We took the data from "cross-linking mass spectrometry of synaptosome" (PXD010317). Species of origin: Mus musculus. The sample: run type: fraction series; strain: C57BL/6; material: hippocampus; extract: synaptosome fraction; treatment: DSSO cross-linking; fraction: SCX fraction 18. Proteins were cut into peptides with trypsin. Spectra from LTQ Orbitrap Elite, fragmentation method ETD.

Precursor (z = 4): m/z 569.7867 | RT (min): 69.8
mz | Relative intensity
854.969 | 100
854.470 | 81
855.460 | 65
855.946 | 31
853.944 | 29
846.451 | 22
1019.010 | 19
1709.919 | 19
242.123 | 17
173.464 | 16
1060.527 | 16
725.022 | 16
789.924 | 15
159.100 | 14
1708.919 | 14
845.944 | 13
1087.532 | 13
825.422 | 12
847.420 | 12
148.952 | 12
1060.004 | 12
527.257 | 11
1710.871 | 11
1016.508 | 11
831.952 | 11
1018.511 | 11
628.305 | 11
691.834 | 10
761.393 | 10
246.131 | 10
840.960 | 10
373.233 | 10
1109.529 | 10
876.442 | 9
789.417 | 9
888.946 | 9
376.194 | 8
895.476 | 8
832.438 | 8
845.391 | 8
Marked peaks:
z1: 159.100
z2: 246.131
z9: 895.476
z15^2: 825.422
z19^2: 1018.511
z20^3: 725.022
c2: 242.123
c5: 527.257
c6: 628.305
c12^2: 691.834
c16^2: 888.946
c19^2: 1016.508
z19^2+i: 1019.010
First choice: SHSPTTFPRPC(cam)PTPPVTPGSR (90%)
Modified residues: carbamidomethylation on C11; Chemical formula: C99H154N30O30S; Precursor mass error: +0.4 ppm; Bonds covered: 8 of 20; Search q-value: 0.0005; Protein: Voltage-dependent L-type calcium channel subunit alpha-1C (Cacna1c, Q01815); Location: 1941-1961; Protein's organism: Mus musculus; Precursor neutral mass: 2275.118 Da